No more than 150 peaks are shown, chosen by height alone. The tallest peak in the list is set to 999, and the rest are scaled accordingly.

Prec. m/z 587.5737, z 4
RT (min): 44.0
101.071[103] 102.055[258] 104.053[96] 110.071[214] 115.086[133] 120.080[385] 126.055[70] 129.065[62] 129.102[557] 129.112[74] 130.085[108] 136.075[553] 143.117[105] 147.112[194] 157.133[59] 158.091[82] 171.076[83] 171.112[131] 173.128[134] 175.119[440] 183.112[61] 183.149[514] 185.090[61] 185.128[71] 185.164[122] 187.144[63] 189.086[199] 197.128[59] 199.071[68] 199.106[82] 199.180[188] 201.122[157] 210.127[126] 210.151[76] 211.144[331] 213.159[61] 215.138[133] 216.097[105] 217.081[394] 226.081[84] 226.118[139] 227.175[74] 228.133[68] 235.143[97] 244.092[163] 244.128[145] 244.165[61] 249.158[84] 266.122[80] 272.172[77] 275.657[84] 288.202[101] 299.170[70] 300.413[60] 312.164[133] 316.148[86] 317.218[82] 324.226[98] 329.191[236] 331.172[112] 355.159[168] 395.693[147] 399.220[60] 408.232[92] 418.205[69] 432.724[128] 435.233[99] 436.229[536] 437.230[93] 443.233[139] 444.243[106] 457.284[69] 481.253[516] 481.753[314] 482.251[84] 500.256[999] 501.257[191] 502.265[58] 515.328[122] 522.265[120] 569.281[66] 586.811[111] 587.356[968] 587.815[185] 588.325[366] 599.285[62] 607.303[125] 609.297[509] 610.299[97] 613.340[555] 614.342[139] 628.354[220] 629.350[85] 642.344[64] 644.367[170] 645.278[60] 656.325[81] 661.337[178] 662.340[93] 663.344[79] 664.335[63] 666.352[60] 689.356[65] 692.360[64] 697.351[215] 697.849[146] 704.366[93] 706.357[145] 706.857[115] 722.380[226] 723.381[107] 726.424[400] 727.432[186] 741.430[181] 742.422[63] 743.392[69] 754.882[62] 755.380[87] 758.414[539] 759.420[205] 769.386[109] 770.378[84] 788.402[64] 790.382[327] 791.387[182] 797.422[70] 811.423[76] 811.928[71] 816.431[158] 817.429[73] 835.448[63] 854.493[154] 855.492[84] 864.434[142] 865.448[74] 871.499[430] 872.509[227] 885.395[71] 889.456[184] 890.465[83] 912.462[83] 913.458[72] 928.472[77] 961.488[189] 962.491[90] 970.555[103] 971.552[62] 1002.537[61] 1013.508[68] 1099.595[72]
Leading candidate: KSEVYYDKSPLTPILLGNPGR
Estimated probability: 99%
Modified residues: none
Monoisotopic mass: 2346.2583 Da
Explained intensity: 25%
Bond coverage: 12 of 20
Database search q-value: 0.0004
From protein: 11-beta-hydroxysteroid dehydrogenase 1 (Hsd11b1, P50172)
Species: Mus musculus
Observed mass: 2346.266 Da
Residues whose order the peaks leave open: K1-V4, Y6-D7, K8-P10, L11-T12, P19-G20
Assigned peaks: 102.055 is imm E, 129.112 is imm R, 136.075 is imm Y, 158.091 is y(1)-NH3, 175.119 is y(1), 199.106 is b(2)-NH3, 312.164 is y(3)-NH3, 316.148 is int. SEV, 324.226 is int. PIL, 329.191 is y(3), 399.220 is int. SPLT, 443.233 is y(4), 444.243 is b(4), 500.256 is y(5), 501.257 is y(5)+i, 502.265 is y(5)+2i, 599.285 is b(10)²⁺, 607.303 is b(5), 613.340 is y(6), 614.342 is y(6)+i, 697.351 is b(12)-H2O²⁺, 697.849 is b(12)-H2O²⁺+i, 706.357 is b(12)²⁺, 706.857 is b(12)²⁺+i, 726.424 is y(7), 727.432 is y(7)+i, 754.882 is b(13)²⁺, 755.380 is b(13)²⁺+i, 811.423 is b(14)²⁺, 811.928 is b(14)²⁺+i, 885.395 is b(7)
Likely co-fragmented peptide: HQGLPQEVLNENLLR, 3+, precursor 587.32. Ions: 266.122 is b(2), 288.202 is y(2), 436.229 is b(4), 515.328 is y(4), 644.367 is y(5), 661.337 is b(6), 758.414 is y(6), 790.382 is b(7), 871.499 is y(7), 889.456 is b(8), 1002.537 is b(9)

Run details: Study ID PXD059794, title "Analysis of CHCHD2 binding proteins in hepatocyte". Species of origin: Mus musculus. Sample details: material: primary hepatocytes; genotype: overexpression of human CHCHD2 (adenovirus); extract: co-immunoprecipitation eluate. Digested with trypsin. The mass spectrometer was Q Exactive HF.